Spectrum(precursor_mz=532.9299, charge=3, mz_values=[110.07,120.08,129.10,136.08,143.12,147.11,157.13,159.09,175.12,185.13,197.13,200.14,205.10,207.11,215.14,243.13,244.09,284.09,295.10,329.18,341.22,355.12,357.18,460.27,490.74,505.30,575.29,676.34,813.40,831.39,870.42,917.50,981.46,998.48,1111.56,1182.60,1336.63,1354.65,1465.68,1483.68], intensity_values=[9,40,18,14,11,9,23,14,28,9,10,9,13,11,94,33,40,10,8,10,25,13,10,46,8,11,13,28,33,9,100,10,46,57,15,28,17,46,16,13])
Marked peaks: 110.07 [immonium H], 157.13 [AL-CO internal], 159.09 [immonium W], 175.12 [y1], 185.13 [AL internal], 215.14 [a2], 243.13 [b2], 244.09 [GDA internal], 357.18 [GDAL internal], 460.27 [y3], 490.74 [y8-H2O^2], 575.29 [y4], 676.34 [y5], 813.40 [y6], 870.42 [y7], 981.46 [y8-NH3], 998.48 [y8], 1111.56 [y9], 1182.60 [y10], 1336.63 [y12-H2O], 1354.65 [y12], 1465.68 [y13-H2O], 1483.68 [y13]
Call: LEGDALQGHTDWVR
Match probability: 99%
Precursor error: -0.8 ppm
Bond coverage: 11 of 13
Source protein: Protein transport protein SEC13 (BJF96_g3042, A0A2J8EPU7)
Location: 202-215
Organism: Verticillium dahliae
Precursor neutral mass: 1595.768 Da
Order taken from the database: G3-D4, W12-V13

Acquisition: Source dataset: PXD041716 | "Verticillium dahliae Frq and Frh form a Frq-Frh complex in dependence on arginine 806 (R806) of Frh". The sample under study is from Verticillium dahliae JR2. Experimental condition: strain: JR2; material: mycelium; medium: simulated xylem medium; time: 2 days; extract: GFP pull-down eluate. Digestion was done with trypsin. Instrument of acquisition: Q Exactive HF. Charge deconvolution was applied to those fragments whose charge was readable.